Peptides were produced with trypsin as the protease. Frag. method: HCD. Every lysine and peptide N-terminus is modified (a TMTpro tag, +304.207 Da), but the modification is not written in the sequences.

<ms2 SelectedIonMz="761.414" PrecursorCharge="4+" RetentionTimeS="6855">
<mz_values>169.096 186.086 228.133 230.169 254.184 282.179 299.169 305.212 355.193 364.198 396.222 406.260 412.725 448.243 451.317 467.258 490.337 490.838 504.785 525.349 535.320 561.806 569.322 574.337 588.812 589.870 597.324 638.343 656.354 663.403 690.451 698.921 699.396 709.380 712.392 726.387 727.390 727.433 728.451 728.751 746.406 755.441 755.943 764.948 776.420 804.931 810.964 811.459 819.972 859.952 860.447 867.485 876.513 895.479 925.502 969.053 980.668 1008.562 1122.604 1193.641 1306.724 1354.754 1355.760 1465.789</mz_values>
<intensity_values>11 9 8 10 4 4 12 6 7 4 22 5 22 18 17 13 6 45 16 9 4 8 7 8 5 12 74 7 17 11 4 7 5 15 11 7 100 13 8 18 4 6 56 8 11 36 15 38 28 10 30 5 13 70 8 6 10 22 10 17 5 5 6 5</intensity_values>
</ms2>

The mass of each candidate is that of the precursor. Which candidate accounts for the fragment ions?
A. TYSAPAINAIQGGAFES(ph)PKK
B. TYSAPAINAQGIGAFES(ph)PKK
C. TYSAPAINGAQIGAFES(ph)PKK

TYSAPAINAIQGGAFES(ph)PKK, listed as A.

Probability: 99%
Matched peaks: 169.096 (int AP); 186.086 (int NA); 228.133 (int IN); 282.179 (int PAI); 299.169 (int AIN); 305.212 (tag ion); 396.222 (int PAIN); 406.260 (b1); 451.317 (y1); 467.258 (int PAINA); 490.838 (y3++); 525.349 (y4-H3PO4++); 569.322 (b2); 574.337 (y4++); 589.870 (y5-H3PO4++); 638.343 (b3-H2O); 656.354 (b3); 663.403 (y6-H3PO4++); 698.921 (y7-H3PO4++); 699.396 (a4); 709.380 (b4-H2O); 712.392 (y6++); 727.390 (b4); 727.433 (y8-H3PO4++); 755.943 (y9-H3PO4++); 776.420 (y8++); 804.931 (y9++); 819.972 (y10-H3PO4++); 859.952 (y10-H2O++); 860.447 (y10-NH3++); 867.485 (a6); 876.513 (y11-H3PO4++); 895.479 (b6); 925.502 (y11++); 969.053 (y13-H3PO4++); 980.668 (y3); 1008.562 (b7); 1122.604 (b8); 1193.641 (b9); 1306.724 (b10)